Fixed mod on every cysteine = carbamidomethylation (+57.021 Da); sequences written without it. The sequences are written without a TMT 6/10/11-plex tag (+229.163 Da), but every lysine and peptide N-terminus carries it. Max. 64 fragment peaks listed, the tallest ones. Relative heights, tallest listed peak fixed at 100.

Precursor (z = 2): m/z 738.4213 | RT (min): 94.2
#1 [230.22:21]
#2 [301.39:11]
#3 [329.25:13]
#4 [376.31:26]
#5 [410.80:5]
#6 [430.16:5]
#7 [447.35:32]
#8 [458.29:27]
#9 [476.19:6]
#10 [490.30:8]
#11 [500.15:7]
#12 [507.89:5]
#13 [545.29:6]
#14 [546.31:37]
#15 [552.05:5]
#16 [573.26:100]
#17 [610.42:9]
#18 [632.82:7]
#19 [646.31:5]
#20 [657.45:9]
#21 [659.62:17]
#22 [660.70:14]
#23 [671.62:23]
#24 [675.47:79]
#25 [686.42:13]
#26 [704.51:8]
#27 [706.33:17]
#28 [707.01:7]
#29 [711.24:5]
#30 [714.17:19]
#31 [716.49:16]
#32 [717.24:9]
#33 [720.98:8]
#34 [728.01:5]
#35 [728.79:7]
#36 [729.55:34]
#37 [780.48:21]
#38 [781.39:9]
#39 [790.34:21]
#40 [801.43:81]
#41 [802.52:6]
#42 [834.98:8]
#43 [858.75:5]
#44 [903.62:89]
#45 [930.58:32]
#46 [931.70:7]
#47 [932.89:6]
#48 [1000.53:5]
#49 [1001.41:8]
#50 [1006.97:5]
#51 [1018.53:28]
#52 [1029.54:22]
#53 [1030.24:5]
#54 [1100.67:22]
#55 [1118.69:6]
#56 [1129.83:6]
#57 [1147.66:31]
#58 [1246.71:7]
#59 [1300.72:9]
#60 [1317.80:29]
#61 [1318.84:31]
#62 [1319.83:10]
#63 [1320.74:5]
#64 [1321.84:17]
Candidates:
1. VEDLDEVAK: very high
Modified residues: only the fixed ones; Theoretical neutral mass: 1474.8285 Da; Share of listed intensity explained: 63%; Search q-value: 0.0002; Species: Paratrimastix pyriformis; Precursor neutral mass: 1474.828 Da
Matched peaks: 376.31 (y1) | 447.35 (y2) | 546.31 (y3) | 675.47 (y4) | 790.34 (y5) | 903.62 (y6) | 1018.53 (y7) | 1147.66 (y8) | 329.25 (b1) | 458.29 (b2) | 573.26 (b3) | 686.42 (b4) | 801.43 (b5) | 930.58 (b6) | 1029.54 (b7) | 1100.67 (b8) | 657.45 (y4-H2O) | 1000.53 (y7-H2O) | 301.39 (a1) | 545.29 (a3) | 729.55 (p-H2O 2+) | 802.52 (b5 13C) | 931.70 (b6 13C)

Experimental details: Source species: Paratrimastix pyriformis. Experimental condition: material: cells; tmt channels: differential centrifugation subcellular fractions (LOPIT). Enzyme used for proteolysis: trypsin. Instrument and fragmentation method: Orbitrap Fusion, CID. Expect fragment mass errors of up to 0.5 m/z.